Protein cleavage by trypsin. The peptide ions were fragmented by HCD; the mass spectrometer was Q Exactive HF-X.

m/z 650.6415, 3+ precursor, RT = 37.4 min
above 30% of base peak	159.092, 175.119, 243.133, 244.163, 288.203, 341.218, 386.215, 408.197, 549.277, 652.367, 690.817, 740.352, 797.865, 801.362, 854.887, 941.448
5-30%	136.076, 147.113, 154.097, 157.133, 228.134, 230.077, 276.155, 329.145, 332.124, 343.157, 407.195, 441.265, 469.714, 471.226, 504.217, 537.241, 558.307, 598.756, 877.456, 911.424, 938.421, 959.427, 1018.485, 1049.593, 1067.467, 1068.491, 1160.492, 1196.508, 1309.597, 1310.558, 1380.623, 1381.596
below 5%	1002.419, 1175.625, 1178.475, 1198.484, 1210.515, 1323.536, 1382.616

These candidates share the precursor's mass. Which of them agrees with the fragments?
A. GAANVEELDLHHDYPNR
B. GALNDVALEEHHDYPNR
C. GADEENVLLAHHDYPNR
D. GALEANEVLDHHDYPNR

Chosen: B (GALNDVALEEHHDYPNR). Number of matched b and y ions: 7 for A, 16 for B, 8 for C and 8 for D.

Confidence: 0.99
Identified fragments: 136.076 -> Y immonium, 175.119 -> y1, 228.134 -> LN internal, 230.077 -> ND internal, 243.133 -> LE internal, 329.145 -> NDV internal, 386.215 -> y3, 469.714 -> y7 2+, 549.277 -> y4, 598.756 -> y9 2+, 690.817 -> y11 2+, 740.352 -> y12 2+, 797.865 -> y13 2+, 801.362 -> y6, 854.887 -> y14 2+, 911.424 -> y15 2+, 938.421 -> y7, 1067.467 -> y8, 1196.508 -> y9, 1309.597 -> y10, 1380.623 -> y11